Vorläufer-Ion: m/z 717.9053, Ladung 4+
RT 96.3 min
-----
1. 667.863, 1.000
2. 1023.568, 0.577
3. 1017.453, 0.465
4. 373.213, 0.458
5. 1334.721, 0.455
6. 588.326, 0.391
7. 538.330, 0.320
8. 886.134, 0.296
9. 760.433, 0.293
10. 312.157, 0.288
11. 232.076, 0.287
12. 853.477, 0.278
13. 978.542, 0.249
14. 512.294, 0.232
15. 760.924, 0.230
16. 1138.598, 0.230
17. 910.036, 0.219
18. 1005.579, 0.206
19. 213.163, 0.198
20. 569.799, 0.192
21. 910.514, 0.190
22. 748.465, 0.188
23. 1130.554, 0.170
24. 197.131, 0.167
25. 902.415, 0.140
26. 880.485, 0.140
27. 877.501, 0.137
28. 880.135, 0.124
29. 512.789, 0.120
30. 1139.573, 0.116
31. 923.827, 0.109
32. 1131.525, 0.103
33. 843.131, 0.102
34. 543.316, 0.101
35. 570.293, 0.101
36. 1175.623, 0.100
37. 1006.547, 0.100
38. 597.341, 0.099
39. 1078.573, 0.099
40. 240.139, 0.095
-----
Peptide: VLEEELTVHLSVPGDTILINNRPGPR [low]
Fragment assignments:
b(2): 213.163
y(14)^2: 760.433
y(23)^3: 843.131
y(16)^2: 853.477
y(24)^3: 886.134
y(17)^2: 910.036
y(25)^3: 923.827
y(18)^2: 978.542
b(20)-NH3^2: 1078.573

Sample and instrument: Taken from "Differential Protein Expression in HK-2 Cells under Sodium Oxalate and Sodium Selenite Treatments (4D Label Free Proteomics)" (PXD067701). The sample originates from Homo sapiens. The sample: strain: HK-2; material: cells. Proteins were digested with trypsin. The measurements used Q Exactive as the mass spectrometer and HCD for fragmentation.